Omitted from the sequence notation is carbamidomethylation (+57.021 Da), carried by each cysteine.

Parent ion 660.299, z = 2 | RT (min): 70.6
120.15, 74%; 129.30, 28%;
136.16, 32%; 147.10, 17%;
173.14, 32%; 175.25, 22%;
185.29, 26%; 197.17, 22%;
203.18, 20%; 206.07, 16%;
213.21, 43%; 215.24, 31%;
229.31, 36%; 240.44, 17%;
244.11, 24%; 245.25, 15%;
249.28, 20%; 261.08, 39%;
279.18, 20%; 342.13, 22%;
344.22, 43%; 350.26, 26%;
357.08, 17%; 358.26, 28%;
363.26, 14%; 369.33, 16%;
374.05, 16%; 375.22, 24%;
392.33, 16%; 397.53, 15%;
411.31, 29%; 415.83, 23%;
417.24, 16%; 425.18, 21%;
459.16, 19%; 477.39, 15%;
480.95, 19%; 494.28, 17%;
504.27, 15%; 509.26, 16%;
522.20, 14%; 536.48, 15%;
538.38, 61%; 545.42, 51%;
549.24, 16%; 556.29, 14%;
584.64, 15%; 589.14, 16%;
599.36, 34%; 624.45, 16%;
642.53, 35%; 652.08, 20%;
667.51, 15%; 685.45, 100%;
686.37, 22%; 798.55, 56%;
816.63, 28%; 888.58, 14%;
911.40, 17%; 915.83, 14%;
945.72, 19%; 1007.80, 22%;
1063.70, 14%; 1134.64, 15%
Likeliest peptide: GDSDFIFYNNK - 0.99
Chemical formula: C60H82N14O20
Monoisotopic mass: 1318.5830 Da
Share of listed intensity explained: 34%
Backbone bonds with an ion: 7 of 10
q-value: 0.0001
Protein's organism: Deinococcus radiodurans
Labelled peaks:
120.15	Imm-F
136.16	Imm-Y
147.10	y1
173.14	b2
261.08	y2
358.26	y3-NH3
375.22	b4 or y3
494.28	a5
504.27	b5-H2O
522.20	b5
538.38	y4
685.45	y5
686.37	y5 M+1
798.55	y6
945.72	y7

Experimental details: The proteins underwent trypsin digestion. The fragmentation method was HCD. MS2 resolution: low (0.5 m/z tolerance).